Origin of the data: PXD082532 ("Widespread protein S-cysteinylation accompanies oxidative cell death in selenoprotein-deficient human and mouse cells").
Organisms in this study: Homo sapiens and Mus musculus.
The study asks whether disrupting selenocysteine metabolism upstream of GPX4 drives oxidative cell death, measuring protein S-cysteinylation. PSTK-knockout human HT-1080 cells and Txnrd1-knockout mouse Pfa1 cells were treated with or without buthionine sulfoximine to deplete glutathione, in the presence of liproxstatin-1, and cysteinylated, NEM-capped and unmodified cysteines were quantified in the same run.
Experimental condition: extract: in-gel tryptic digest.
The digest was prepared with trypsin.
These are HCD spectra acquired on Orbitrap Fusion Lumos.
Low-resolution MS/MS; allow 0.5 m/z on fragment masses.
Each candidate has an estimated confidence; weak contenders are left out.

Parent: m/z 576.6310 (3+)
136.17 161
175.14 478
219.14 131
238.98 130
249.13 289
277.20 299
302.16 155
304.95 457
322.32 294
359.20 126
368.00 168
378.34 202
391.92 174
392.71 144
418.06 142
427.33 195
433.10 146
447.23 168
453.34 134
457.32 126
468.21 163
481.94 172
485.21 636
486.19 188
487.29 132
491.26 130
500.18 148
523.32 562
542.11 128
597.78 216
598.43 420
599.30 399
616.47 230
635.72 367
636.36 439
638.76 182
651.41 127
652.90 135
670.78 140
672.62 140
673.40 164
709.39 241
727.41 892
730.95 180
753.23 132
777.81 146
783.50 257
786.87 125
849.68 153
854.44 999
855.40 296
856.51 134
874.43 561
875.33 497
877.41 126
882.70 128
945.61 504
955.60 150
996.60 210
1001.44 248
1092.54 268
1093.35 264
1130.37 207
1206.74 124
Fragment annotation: 136.17 [imm Y] | 175.14 [y1] | 322.32 [y2] | 468.21 [y3-NH3] | 485.21 [y3] | 486.19 [y3 isotope] | 523.32 [b4] | 598.43 [y4] | 636.36 [b5] | 709.39 [y5-H2O] | 727.41 [y5] | 783.50 [b6] | 786.87 [y12 2+] | 854.44 [b7] | 855.40 [b7 isotope] | 874.43 [y6] | 945.61 [y7] | 1001.44 [b8] | 1092.54 [y8]
Proposed sequence: [Acetyl]-IETHLFAFEIYFR - 85%; else another sequence or form - 15%
Molecular formula: C85H118N18O21
Calculated monoisotopic mass: 1726.8719 Da
Precursor error: -0.4 ppm
Share of listed intensity explained: 48%
Precursor neutral mass: 1726.871 Da
Order not fixed by the main ion series: E2-H4